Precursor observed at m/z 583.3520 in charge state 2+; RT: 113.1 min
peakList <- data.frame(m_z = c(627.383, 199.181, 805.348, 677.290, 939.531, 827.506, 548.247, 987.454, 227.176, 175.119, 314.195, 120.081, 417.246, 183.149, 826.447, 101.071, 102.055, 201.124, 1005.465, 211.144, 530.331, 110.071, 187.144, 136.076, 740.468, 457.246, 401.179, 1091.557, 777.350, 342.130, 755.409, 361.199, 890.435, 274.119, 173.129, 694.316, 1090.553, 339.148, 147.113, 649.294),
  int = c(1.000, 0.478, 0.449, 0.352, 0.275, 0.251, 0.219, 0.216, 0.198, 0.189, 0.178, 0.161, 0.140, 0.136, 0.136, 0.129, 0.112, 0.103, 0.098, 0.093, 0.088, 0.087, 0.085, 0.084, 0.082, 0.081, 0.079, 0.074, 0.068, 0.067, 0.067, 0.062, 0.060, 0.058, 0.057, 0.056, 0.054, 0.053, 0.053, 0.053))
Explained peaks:
- 147.113: y1
- 457.246: y3
- 755.409: y6
- 826.447: y7
- 939.531: y8
- 227.176: b2
- 199.181: a2
- 120.081: Imm-F
- 136.076: Imm-Y
First choice: LILANALYFK [0.99]
Chemical formula: C58H92N12O13 | Share of listed intensity explained: 24% | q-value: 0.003 | Neutral mass: 1164.689 Da | Stretches of unproven order: N5-L7, Y8-F9
Probably mixed in: RDEFEQISIPILER/3 at m/z 582.31, with y1 175.119, b3 401.179, y3 417.246, y4 530.331, b4 548.247, y5 627.383, b5 677.290, y6 740.468, b6 805.348, b8 1005.465

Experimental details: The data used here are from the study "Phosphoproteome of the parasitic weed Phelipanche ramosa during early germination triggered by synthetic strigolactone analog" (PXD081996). Recorded for this sample: organism: Phelipanche ramosa; material: seeds. The digest was prepared with trypsin. Spectra were acquired by HCD fragmentation; the instrument was Orbitrap Exploris 240.